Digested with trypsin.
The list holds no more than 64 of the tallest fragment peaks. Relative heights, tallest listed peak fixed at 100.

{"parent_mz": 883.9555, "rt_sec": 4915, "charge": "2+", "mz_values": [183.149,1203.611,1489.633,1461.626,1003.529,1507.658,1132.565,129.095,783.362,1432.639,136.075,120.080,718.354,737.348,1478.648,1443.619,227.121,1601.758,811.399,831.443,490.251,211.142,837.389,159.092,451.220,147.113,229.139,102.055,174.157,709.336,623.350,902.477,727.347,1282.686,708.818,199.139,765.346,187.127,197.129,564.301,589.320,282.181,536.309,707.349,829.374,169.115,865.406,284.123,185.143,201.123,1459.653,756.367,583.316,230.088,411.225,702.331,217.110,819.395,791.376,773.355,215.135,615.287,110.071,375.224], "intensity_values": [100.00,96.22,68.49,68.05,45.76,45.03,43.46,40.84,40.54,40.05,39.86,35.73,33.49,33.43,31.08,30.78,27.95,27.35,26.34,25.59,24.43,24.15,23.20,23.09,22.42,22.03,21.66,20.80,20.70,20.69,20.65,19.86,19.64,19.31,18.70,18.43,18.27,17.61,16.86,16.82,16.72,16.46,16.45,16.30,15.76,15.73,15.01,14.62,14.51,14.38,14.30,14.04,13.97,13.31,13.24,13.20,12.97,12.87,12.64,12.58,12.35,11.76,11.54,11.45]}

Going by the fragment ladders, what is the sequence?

A precursor at m/z 883.9555 with charge 2+ means a neutral mass of 1765.896 Da.

In the y series, reading runs from the C-terminus and begins at water plus a proton (19.018):
y1 147.113: +128.095 = K
y3 375.224: +228.111 = a gap that fits D + L/I, or E + V, or M + P (order open)
y4 490.251: +115.027 = D
y5 589.320: +99.069 = V
y6 718.354: +129.034 = E
y7 831.443: +113.089 = L/I
y8 902.477: +71.034 = A
y9 1003.529: +101.052 = T
y10 1132.565: +129.036 = E
y11 1203.611: +71.046 = A
From the last y ion to the whole peptide (MH+): 563.29 = a gap, not read here

The b ladder begins at 1.007 (a proton) and is read from the N-terminus:
b? 451.220: +450.213 = a gap, not read here
b? 564.301: +113.081 = L/I

Combined: [450.213 Da]LAETALEVD[228.111 Da]K. These steps give only the mass of each gap. Any L could be I.

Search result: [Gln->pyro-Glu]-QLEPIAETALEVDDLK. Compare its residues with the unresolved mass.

450.213 Da is [Gln->pyro-Glu]-QLEP, whose residues add up to 450.211.
228.111 Da is DL, whose residues add up to 228.111.
The whole peptide comes to 1765.899 Da, against 1765.896 measured.

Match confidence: very high, 98%
Interpreted peaks:
- 1203.611: y11
- 1003.529: y9
- 1132.565: y10
- 718.354: y6
- 831.443: y7
- 490.251: y4
- 451.220: b4
- 147.113: y1
- 102.055: imm(E)
- 902.477: y8
- 197.129: a2
- 564.301: b5
- 589.320: y5
- 282.181: int. PIA
- 536.309: a5
- 411.225: int. EPIA
- 375.224: y3